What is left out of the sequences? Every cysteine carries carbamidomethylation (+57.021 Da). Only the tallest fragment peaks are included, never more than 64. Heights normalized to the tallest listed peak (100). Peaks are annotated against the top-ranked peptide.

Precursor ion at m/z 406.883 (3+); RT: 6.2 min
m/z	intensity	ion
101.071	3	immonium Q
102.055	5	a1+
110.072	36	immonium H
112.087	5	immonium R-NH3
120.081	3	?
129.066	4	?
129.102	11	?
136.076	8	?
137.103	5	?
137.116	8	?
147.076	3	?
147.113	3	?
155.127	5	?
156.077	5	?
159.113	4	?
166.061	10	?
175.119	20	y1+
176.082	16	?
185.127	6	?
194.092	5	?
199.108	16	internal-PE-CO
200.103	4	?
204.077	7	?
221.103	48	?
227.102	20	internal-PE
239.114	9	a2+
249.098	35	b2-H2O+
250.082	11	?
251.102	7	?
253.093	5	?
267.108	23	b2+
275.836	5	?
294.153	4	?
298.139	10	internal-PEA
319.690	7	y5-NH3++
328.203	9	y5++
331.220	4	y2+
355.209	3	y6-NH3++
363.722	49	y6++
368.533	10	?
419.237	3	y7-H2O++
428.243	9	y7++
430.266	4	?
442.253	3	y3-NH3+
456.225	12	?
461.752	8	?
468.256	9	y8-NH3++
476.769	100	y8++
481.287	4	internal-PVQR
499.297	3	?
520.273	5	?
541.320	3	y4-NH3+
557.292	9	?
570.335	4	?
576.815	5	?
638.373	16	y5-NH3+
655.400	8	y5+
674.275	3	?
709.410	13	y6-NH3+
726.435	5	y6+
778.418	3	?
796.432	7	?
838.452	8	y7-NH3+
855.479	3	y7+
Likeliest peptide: EHPEAPVQRR
Estimated confidence: 99%
Intensity explained: 63%; Backbone bonds with an ion: 6 of 9; Source protein: Transmembrane protein 237 (TMEM237, Q96Q45)

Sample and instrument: The sample is from Homo sapiens. Enzyme used for proteolysis: trypsin. The peptide ions were fragmented by HCD.